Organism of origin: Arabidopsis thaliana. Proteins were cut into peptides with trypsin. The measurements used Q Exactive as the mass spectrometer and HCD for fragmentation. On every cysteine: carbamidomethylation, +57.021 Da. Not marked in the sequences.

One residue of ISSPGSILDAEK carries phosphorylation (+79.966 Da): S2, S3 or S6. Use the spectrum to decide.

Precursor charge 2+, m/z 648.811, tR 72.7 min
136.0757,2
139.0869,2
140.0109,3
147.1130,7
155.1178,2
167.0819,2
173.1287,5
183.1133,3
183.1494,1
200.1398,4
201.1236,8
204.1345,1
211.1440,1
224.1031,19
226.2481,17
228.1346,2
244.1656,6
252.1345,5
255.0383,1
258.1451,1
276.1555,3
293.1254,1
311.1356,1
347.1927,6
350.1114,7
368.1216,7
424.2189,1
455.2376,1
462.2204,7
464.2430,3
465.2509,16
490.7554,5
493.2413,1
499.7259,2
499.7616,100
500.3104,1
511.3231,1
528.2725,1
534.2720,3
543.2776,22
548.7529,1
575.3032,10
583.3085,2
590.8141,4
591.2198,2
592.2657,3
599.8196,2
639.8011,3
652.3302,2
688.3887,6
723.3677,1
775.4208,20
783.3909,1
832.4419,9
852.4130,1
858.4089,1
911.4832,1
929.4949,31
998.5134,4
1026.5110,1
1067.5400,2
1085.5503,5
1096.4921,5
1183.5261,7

Supporting ion data: b2 at 201.1236, y10²⁺ at 548.7529 and y10 at 1096.4921. Fit: S3, not S2. What is seen for y9²⁺ at 465.2509, y7 at 775.4208 and y9 at 929.4949 fits S3 and does not fit S6. So it is S3: ISS[+79.9663]PGSILDAEK.

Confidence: confident
Matched peaks: 147.1130 is y1, 276.1555 is y2, 347.1927 is y3, 462.2204 is y4, 575.3032 is y5, 688.3887 is y6, 775.4208 is y7, 832.4419 is y8, 929.4949 is y9, 465.2509 is y9²⁺, 1096.4921 is y10, 548.7529 is y10²⁺, 1183.5261 is y11, 592.2657 is y11²⁺, 201.1236 is b2, 368.1216 is b3, 258.1451 is y2-H2O, 911.4832 is y9-H2O, 998.5134 is y10-H3PO4, 499.7616 is y10-H3PO4²⁺, 1085.5503 is y11-H3PO4, 543.2776 is y11-H3PO4²⁺, 183.1133 is b2-H2O, 350.1114 is b3-H2O, 424.2189 is b5-H3PO4, 591.2198 is b6-H2O, 173.1287 is a2, 599.8196 is p-H3PO4²⁺, 639.8011 is p-H2O²⁺, 255.0383 is SS[+79.9663] internal, 583.3085 is PGSILD internal